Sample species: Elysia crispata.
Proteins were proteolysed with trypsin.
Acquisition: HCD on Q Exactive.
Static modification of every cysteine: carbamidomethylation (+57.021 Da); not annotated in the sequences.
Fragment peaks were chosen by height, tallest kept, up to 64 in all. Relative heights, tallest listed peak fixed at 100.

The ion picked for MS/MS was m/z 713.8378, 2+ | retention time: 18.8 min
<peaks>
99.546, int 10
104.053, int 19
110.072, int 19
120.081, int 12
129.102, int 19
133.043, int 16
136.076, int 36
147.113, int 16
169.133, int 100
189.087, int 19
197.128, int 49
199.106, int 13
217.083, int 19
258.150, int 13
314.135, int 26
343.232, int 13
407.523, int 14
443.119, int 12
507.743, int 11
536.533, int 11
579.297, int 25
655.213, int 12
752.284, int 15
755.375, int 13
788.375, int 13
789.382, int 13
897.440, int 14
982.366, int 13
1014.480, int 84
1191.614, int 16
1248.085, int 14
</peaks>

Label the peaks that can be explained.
{"1014.480": "y9", "314.135": "b3", "217.083": "b2", "189.087": "a2", "129.102": "y1-H2O", "147.113": "y1", "789.382": "y7 isotope", "788.375": "y7", "343.232": "y3", "507.743": "y9 2+"}

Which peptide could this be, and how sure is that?
SEPVPESNDEPVK (99%)